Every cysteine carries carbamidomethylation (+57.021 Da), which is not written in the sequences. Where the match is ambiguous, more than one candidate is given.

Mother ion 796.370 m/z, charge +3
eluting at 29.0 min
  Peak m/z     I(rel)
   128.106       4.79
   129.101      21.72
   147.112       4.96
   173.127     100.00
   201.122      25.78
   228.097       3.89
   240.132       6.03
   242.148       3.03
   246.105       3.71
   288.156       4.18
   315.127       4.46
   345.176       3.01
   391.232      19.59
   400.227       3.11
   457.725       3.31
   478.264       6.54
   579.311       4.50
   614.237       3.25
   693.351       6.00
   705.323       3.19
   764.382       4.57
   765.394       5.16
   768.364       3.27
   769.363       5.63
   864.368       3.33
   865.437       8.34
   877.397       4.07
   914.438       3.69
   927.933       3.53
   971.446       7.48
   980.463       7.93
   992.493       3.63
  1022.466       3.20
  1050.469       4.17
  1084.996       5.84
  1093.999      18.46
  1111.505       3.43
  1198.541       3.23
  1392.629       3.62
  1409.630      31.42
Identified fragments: y1 +K at 147.112, y3 +PF at 391.232, y4 +S at 478.264, y5 +T at 579.311, y6 +N at 693.351, y7 +A at 764.382, y8 +T at 865.437, y9 +D at 980.463, y10 +M at 1111.505, y11 +S at 1198.541, y13 +PN at 1409.630, y13^2 at 705.323, y14^2 +K at 769.363, y16^2 +SE at 877.397, y17^2 +T at 927.933, y18^2 +S at 971.446, y20^2 +GT at 1050.469, y21^2 +S at 1093.999, b2 +SI at 201.122, b3 +S at 288.156, b4 +G at 345.176, y1-H2O at 129.101, y13-NH3 at 1392.629, y21-H2O^2 at 1084.996, a2 at 173.127, internal-SGT-H2O at 228.097, internal-SGT at 246.105
Call: SISGTSTSEKPNSMDTANTSPFK
Posterior probability: 0.99
Intensity explained: 86%; Cleavages seen: 18 of 22; From protein: Ras GTPase-activating protein nGAP (RASAL2, Q9UJF2); Protein's organism: Homo sapiens; Precursor neutral mass: 2386.088 Da

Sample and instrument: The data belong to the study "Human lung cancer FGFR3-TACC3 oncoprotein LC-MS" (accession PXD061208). The sample material stems from Homo sapiens. RIPA lysis, anti-FLAG M2 bead immunoprecipitation, FASP trypsin digestion; nanoLC (C18, 60 min gradient) on Orbitrap Exploris 480 with FAIMS (-40/-60 V), DDA HCD, label-free. Experimental condition: strain: A549; material: cell lysate immunoprecipitate; extract: anti-FLAG immunoprecipitation. The peptides come from proteins digested with trypsin. Instrument and fragmentation method: Orbitrap Exploris 480, HCD.